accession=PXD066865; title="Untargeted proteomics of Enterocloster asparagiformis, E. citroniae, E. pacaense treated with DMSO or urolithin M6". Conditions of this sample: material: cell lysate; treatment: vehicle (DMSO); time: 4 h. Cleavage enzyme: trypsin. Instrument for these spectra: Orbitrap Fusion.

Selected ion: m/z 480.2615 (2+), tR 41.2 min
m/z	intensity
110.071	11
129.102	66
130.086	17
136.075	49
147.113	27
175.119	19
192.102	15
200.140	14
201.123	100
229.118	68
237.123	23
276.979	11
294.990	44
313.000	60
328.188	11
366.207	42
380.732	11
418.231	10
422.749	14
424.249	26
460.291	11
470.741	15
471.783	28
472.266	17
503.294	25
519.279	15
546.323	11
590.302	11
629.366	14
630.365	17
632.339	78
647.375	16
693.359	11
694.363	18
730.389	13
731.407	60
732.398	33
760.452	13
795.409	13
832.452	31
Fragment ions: 147.113 y1, 503.294 y4, 632.339 y5, 731.407 y6, 366.207 y6++, 422.749 y7++, 229.118 b2, 328.188 b3, 129.102 y1-H2O, 130.086 y1-NH3, 795.409 b7-H2O, 201.123 a2
Candidate peptides:
- DLVEEARK (prob. 0.98)
Share of listed intensity explained: 48%
Cleavages seen: 5 of 7
Protein: 33 kDa chaperonin (hslO, A0ABV1DE11)
Position in protein: 24-31